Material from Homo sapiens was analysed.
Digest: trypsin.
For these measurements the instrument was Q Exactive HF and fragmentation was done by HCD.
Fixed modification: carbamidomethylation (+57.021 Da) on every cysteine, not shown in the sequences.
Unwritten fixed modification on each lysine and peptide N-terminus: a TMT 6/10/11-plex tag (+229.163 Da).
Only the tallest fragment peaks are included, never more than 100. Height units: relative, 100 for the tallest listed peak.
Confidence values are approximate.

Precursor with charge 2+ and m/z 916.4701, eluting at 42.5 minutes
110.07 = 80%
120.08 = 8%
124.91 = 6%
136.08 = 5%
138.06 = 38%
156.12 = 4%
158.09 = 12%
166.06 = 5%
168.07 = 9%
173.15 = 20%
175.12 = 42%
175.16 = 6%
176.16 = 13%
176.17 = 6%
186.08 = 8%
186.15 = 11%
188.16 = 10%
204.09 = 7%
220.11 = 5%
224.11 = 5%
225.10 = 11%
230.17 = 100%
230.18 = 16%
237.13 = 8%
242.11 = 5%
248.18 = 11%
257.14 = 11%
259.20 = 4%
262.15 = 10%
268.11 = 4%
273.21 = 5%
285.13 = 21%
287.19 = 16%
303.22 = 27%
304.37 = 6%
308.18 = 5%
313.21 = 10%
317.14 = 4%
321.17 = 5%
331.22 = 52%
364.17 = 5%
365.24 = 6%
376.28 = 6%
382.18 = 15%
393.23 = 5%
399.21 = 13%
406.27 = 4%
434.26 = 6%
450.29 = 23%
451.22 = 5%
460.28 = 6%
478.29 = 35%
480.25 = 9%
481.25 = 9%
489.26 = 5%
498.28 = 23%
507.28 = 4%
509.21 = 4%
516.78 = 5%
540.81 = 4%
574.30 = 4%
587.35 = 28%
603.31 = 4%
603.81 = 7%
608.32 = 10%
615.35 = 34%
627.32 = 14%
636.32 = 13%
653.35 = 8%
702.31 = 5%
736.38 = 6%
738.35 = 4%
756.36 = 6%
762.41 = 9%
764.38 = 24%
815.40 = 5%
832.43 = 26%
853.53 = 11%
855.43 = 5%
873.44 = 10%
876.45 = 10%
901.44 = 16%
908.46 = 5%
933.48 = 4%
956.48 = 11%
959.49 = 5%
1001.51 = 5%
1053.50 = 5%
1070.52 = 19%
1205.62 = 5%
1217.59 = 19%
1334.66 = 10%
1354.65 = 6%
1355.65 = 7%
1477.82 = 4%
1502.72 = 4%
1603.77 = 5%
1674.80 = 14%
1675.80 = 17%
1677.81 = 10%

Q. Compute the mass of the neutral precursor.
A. 1830.926 Da, which is the difference m/z − 1.00728 multiplied by 2.

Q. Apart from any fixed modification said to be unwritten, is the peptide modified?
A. Nope.

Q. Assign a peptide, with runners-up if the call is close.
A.
1) TFHFNTVEEVHSR [0.99]

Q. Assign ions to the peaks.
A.
m/z 230.17: cleaved tag
m/z 110.07: imm(H)
m/z 331.22: b1
m/z 175.12: y1
m/z 478.29: b2
m/z 615.35: b3
m/z 587.35: a3
m/z 303.22: a1
m/z 450.29: a2
m/z 498.28: y4
m/z 285.13: internal FH
m/z 1217.59: y10
m/z 1070.52: y9
m/z 382.18: y3-17
m/z 627.32: y5
m/z 399.21: y3
m/z 158.09: y1-17
m/z 225.10: internal HS
m/z 257.14: internal FH-28
m/z 956.48: y8
m/z 876.45: b5
m/z 262.15: y2
m/z 1334.66: b9
m/z 481.25: y4-17
m/z 480.25: b6-18(2+)
m/z 762.41: b4
m/z 120.08: imm(F)
m/z 237.13: internal VH
m/z 1355.65: y11+i
m/z 756.36: y6
m/z 1354.65: y11
m/z 460.28: b2-18
m/z 959.49: b6-18
m/z 1205.62: b8
m/z 855.43: y7
m/z 1053.50: y9-17
m/z 489.26: b6(2+)
m/z 603.31: b8(2+)
m/z 738.35: y6-18
Another precursor seems to contribute: YNEQHVPGSPFTAR, charge 2, m/z 916.47; its peaks: b2 507.28, b3 636.32, b4 764.38, y8 832.43, b5 901.44